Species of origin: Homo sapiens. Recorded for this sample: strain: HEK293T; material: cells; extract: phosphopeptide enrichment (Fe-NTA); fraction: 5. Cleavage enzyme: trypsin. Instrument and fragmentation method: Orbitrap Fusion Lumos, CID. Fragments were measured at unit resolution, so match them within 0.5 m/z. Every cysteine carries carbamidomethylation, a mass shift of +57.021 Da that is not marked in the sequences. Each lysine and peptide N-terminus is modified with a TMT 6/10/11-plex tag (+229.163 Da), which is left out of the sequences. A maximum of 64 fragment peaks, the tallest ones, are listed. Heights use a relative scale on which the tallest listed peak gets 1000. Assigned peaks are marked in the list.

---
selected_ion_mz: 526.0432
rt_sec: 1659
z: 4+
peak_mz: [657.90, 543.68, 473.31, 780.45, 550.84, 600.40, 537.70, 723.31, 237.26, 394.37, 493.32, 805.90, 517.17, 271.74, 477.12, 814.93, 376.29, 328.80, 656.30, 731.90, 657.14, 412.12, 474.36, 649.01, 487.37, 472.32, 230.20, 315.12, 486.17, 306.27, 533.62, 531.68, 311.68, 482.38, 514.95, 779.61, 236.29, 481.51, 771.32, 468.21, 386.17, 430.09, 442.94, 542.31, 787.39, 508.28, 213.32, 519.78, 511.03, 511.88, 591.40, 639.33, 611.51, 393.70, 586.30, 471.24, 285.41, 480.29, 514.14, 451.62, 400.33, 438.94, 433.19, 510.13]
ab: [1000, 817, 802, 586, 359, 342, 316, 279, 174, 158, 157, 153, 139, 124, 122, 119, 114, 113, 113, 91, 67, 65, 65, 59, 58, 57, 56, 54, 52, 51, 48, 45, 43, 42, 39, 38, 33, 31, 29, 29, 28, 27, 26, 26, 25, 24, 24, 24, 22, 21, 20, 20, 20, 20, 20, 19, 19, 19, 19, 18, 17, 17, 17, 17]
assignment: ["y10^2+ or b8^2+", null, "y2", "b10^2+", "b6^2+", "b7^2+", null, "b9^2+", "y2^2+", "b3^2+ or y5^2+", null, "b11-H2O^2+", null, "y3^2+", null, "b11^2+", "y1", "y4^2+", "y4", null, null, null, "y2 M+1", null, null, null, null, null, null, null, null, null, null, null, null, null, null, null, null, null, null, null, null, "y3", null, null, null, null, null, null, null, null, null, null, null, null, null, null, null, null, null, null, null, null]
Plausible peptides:
#1 KAEPSEVDMNS(-h2o)PK, probability 90%
Elemental formula: C83[13C]12H156N19[15N]3O28S
Theoretical neutral mass: 2100.1494 Da
Error: -2.7 ppm
Explained intensity: 60%
Protein: Nucleolar RNA helicase 2 (DDX21, Q9NR30)
Protein positions: 61-73
Taxon: Homo sapiens
Measured neutral mass: 2100.144 Da
Stretches of unproven order: K1-E6, D8-M9